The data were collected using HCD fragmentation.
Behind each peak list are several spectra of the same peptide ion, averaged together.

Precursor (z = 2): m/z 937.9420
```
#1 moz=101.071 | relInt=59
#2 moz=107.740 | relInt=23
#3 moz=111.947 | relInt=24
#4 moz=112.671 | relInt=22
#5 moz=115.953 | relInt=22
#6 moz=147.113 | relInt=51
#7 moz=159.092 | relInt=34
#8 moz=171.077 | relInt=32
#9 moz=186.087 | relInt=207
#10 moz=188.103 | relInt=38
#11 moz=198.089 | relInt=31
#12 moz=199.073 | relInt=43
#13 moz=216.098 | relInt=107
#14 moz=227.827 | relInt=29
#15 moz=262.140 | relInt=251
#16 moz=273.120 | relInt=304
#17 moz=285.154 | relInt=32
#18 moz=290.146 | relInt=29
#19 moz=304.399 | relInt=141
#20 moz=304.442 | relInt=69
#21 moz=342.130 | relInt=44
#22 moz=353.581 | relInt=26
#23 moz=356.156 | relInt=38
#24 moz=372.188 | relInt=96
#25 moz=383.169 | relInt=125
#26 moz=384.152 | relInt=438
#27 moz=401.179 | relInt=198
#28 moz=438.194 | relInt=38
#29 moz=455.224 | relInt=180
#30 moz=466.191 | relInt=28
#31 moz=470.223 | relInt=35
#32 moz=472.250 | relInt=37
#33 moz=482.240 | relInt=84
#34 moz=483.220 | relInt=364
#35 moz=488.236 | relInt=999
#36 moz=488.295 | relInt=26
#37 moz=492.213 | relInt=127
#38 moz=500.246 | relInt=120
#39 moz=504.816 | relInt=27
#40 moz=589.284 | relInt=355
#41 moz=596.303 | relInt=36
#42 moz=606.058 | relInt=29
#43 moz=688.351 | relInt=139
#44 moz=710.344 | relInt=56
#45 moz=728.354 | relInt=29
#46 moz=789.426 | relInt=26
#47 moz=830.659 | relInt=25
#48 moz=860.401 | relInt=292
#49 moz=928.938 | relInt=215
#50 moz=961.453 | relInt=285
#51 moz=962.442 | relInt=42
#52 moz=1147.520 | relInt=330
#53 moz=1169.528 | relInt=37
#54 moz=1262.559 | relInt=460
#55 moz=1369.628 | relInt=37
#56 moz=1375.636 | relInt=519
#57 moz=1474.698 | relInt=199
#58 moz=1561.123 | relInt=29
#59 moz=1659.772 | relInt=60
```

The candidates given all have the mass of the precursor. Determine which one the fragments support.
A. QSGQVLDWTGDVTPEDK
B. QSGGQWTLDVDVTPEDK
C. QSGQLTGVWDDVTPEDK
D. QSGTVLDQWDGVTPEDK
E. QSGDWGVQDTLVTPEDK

Option A: QSGQVLDWTGDVTPEDK.

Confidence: confident, 99%
Peak labels: {"101.071": "a1", "147.113": "y1", "159.092": "W immonium", "186.087": "int(GQ)", "188.103": "a2", "198.089": "b2-H2O", "199.073": "b2-NH3", "216.098": "b2", "262.140": "y2", "273.120": "b3", "285.154": "int(GQV)", "342.130": "int(PED)", "372.188": "int(SGQV)", "383.169": "b4-H2O", "384.152": "b4-NH3", "401.179": "b4", "470.223": "y4-H2O", "472.250": "a5", "482.240": "b5-H2O", "483.220": "b5-NH3", "488.236": "y4", "500.246": "b5", "589.284": "y5", "596.303": "b6-NH3", "688.351": "y6", "710.344": "b7-H2O", "728.354": "b7", "860.401": "y8", "928.938": "precursor-H2O++", "961.453": "y9", "962.442": "y9 isotope", "1147.520": "y10", "1169.528": "b11-H2O", "1262.559": "y11", "1369.628": "b13-H2O", "1375.636": "y12", "1474.698": "y13", "1659.772": "y15"}